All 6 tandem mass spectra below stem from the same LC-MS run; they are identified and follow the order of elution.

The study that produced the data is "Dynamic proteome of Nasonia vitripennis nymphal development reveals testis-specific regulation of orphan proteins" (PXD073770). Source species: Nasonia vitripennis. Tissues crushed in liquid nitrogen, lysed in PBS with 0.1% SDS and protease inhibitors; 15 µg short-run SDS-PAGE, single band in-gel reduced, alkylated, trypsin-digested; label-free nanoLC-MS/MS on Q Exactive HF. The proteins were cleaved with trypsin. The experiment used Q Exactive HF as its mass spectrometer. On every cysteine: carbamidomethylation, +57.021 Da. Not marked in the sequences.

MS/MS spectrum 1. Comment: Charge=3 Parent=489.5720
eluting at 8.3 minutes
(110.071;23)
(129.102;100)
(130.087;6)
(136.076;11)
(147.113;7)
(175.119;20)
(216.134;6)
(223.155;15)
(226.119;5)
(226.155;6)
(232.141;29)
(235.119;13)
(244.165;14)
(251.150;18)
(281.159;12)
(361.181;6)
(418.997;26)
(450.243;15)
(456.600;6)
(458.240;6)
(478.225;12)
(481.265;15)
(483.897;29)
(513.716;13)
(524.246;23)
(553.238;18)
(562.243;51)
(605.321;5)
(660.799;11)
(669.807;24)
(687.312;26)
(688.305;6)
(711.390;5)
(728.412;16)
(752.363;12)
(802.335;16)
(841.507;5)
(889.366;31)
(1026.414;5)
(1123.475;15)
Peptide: KSKPHSDYYEGR (confident, 99%)
Identified fragments:
(110.071;23) imm(H)
(129.102;100) none
(130.087;6) none
(136.076;11) imm(Y)
(147.113;7) none
(175.119;20) y1
(216.134;6) b2
(223.155;15) none
(226.119;5) none
(226.155;6) int. KP
(232.141;29) y2
(235.119;13) int. PH
(244.165;14) none
(251.150;18) none
(281.159;12) b5-NH3++
(361.181;6) y3
(418.997;26) none
(450.243;15) int. SKPH
(456.600;6) none
(458.240;6) none
(478.225;12) none
(481.265;15) none
(483.897;29) p-NH3+++
(513.716;13) y8++
(524.246;23) y4
(553.238;18) y9-H2O++
(562.243;51) y9++
(605.321;5) none
(660.799;11) y11-H2O++
(669.807;24) y11++
(687.312;26) y5
(688.305;6) none
(711.390;5) none
(728.412;16) none
(752.363;12) none
(802.335;16) y6
(841.507;5) none
(889.366;31) y7
(1026.414;5) y8
(1123.475;15) y9

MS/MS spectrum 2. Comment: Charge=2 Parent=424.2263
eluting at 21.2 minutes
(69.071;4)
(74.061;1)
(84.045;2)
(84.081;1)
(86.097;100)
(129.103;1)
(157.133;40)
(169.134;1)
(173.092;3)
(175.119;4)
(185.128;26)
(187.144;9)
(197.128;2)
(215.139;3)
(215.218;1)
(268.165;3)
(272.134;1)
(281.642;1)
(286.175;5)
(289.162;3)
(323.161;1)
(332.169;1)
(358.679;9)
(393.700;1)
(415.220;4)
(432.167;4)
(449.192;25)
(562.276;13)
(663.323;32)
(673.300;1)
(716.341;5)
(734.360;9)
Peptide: IATLCNR (confident, 99%)
Identified fragments:
(69.071;4) none
(74.061;1) imm(T)
(84.045;2) none
(84.081;1) none
(86.097;100) imm(L/I)
(129.103;1) none
(157.133;40) a2
(169.134;1) none
(173.092;3) int. AT
(175.119;4) y1
(185.128;26) b2
(187.144;9) int. TL-CO
(197.128;2) int. TL-H2O
(215.139;3) int. TL
(215.218;1) none
(268.165;3) b3-H2O
(272.134;1) y2-NH3
(281.642;1) y4++
(286.175;5) b3
(289.162;3) y2
(323.161;1) y5-H2O++
(332.169;1) y5++
(358.679;9) y6-H2O++
(393.700;1) none
(415.220;4) p-H2O++
(432.167;4) y3-NH3
(449.192;25) y3
(562.276;13) y4
(663.323;32) y5
(673.300;1) none
(716.341;5) none
(734.360;9) y6

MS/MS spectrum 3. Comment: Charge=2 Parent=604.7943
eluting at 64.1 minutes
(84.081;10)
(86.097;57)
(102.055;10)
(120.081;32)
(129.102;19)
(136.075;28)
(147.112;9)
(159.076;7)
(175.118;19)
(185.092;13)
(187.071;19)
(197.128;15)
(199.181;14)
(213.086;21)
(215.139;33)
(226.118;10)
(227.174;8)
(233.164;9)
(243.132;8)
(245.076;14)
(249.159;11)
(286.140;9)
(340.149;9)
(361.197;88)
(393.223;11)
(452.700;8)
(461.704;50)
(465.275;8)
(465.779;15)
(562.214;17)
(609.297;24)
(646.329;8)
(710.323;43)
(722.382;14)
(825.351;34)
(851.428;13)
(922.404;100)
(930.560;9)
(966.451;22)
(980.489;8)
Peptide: EIDELTDFAR (confident, 99%)
Identified fragments:
(84.081;10) none
(86.097;57) imm(L/I)
(102.055;10) a1
(120.081;32) imm(F)
(129.102;19) none
(136.075;28) none
(147.112;9) none
(159.076;7) none
(175.118;19) y1
(185.092;13) none
(187.071;19) none
(197.128;15) none
(199.181;14) none
(213.086;21) none
(215.139;33) a2
(226.118;10) none
(227.174;8) none
(233.164;9) none
(243.132;8) b2
(245.076;14) none
(249.159;11) none
(286.140;9) none
(340.149;9) b3-H2O
(361.197;88) none
(393.223;11) y3
(452.700;8) none
(461.704;50) none
(465.275;8) none
(465.779;15) none
(562.214;17) none
(609.297;24) y5
(646.329;8) none
(710.323;43) none
(722.382;14) y6
(825.351;34) none
(851.428;13) y7
(922.404;100) none
(930.560;9) none
(966.451;22) y8
(980.489;8) none
Probably mixed in: ADVPDSFDWR/2 at m/z 604.27, with 187.071 (b2); 286.140 (b3); 361.197 (y2); 710.323 (y5); 825.351 (y6); 922.404 (y7)

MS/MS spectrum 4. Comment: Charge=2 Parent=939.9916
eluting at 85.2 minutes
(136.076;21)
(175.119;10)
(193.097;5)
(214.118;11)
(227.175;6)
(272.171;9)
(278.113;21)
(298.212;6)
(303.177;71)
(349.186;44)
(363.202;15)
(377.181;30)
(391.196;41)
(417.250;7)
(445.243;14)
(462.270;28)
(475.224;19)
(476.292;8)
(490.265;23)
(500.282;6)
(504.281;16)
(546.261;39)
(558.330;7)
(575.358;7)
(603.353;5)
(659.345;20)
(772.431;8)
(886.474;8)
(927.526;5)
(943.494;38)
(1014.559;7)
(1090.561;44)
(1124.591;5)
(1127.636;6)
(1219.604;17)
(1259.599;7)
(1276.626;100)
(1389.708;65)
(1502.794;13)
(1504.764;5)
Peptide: VGGYILGEFGNLIAGDQR (confident, 99%)
Identified fragments:
(136.076;21) imm(Y)
(175.119;10) y1
(193.097;5) none
(214.118;11) b3
(227.175;6) int. IL
(272.171;9) none
(278.113;21) int. GGY
(298.212;6) int. LIA
(303.177;71) y2
(349.186;44) a4
(363.202;15) none
(377.181;30) b4
(391.196;41) int. GGYI
(417.250;7) none
(445.243;14) none
(462.270;28) a5
(475.224;19) y4
(476.292;8) none
(490.265;23) b5
(500.282;6) none
(504.281;16) none
(546.261;39) y5
(558.330;7) none
(575.358;7) a6
(603.353;5) b6
(659.345;20) y6
(772.431;8) y7
(886.474;8) y8
(927.526;5) none
(943.494;38) y9
(1014.559;7) none
(1090.561;44) y10
(1124.591;5) none
(1127.636;6) none
(1219.604;17) y11
(1259.599;7) y12-NH3
(1276.626;100) y12
(1389.708;65) y13
(1502.794;13) y14
(1504.764;5) none

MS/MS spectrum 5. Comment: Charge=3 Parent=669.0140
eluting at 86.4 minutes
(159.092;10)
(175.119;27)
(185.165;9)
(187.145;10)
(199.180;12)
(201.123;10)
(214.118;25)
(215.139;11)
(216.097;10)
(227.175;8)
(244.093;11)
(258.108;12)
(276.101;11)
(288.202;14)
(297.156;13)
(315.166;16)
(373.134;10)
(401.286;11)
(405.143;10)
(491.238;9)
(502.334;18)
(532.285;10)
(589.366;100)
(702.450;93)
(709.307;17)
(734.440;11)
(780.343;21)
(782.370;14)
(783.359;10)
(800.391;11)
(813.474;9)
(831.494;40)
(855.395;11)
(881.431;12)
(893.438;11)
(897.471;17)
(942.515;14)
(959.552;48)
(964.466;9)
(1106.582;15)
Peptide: VNTLNEEVM[Oxidation]QEISTILR (confident, 99%)
Identified fragments:
(159.092;10) none
(175.119;27) y1
(185.165;9) none
(187.145;10) int. TL-CO
(199.180;12) int. IL-CO
(201.123;10) int. IS
(214.118;25) b2
(215.139;11) int. TL
(216.097;10) int. NT
(227.175;8) int. IL
(244.093;11) int. NE
(258.108;12) int. QE
(276.101;11) int. M[Oxidation]Q
(288.202;14) y2
(297.156;13) b3-H2O
(315.166;16) b3
(373.134;10) int. NEE
(401.286;11) y3
(405.143;10) int. M[Oxidation]QE
(491.238;9) none
(502.334;18) y4
(532.285;10) none
(589.366;100) y5
(702.450;93) y6
(709.307;17) none
(734.440;11) none
(780.343;21) none
(782.370;14) b7-H2O
(783.359;10) none
(800.391;11) none
(813.474;9) y7-H2O
(831.494;40) y7
(855.395;11) none
(881.431;12) b8-H2O
(893.438;11) none
(897.471;17) none
(942.515;14) none
(959.552;48) y8
(964.466;9) none
(1106.582;15) y9

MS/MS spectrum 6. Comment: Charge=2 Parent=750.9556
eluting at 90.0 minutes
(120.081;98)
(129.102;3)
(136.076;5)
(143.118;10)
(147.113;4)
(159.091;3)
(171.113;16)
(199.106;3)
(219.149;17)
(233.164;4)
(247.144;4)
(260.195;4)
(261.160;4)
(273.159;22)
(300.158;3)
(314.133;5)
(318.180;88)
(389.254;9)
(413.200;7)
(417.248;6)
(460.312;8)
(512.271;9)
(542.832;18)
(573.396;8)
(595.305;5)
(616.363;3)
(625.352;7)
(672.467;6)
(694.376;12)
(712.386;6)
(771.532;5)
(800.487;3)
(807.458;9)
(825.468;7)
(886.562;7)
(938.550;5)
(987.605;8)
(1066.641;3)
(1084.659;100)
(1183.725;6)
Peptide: GLFVPTDVVLSLIK (confident, 99%)
Identified fragments:
(120.081;98) imm(F)
(129.102;3) y1-H2O
(136.076;5) none
(143.118;10) a2
(147.113;4) y1
(159.091;3) none
(171.113;16) b2
(199.106;3) int. PT
(219.149;17) int. FV-CO
(233.164;4) int. LF-CO
(247.144;4) int. FV
(260.195;4) y2
(261.160;4) int. LF
(273.159;22) none
(300.158;3) none
(314.133;5) int. PTD
(318.180;88) b3
(389.254;9) a4
(413.200;7) int. VPTD
(417.248;6) b4
(460.312;8) y4
(512.271;9) int. PTDVV
(542.832;18) y10++
(573.396;8) y5
(595.305;5) none
(616.363;3) none
(625.352;7) int. PTDVVL
(672.467;6) y6
(694.376;12) none
(712.386;6) none
(771.532;5) y7
(800.487;3) none
(807.458;9) none
(825.468;7) none
(886.562;7) y8
(938.550;5) none
(987.605;8) y9
(1066.641;3) y10-H2O
(1084.659;100) y10
(1183.725;6) y11